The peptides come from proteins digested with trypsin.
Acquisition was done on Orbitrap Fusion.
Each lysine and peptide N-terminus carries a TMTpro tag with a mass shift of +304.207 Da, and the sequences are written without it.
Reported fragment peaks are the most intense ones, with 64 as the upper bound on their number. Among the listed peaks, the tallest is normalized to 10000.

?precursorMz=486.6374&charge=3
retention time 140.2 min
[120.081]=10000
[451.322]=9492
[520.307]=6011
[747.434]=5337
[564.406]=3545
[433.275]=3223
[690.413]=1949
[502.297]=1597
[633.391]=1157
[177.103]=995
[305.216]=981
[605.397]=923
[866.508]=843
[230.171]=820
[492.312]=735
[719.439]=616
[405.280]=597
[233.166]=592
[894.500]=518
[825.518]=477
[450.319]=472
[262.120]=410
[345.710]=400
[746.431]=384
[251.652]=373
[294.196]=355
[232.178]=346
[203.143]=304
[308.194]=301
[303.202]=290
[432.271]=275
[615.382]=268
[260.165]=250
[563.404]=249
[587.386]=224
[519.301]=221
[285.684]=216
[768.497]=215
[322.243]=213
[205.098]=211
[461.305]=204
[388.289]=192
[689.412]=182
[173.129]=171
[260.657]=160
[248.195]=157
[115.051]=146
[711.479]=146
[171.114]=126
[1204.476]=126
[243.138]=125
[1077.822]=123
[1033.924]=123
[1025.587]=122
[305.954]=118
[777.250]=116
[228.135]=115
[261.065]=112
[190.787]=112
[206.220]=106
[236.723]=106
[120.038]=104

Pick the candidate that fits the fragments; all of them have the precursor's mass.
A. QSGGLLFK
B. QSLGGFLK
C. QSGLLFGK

B, which is QSLGGFLK.

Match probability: 0.99
Fragment ions: 115.05 GG internal | 120.08 imm(F) | 171.11 LG internal | 177.10 GF-CO internal | 205.10 GF internal | 228.14 LGG internal | 262.12 GGF internal | 305.22 tag ion | 405.28 a1 | 433.28 b1 | 451.32 y1 | 492.31 a2 | 502.30 b2-H2O | 520.31 b2 | 564.41 y2 | 605.40 a3 | 615.38 b3-H2O | 633.39 b3 | 690.41 b4 | 711.48 y3 | 719.44 a5 | 747.43 b5 | 768.50 y4 | 825.52 y5 | 866.51 a6 | 894.50 b6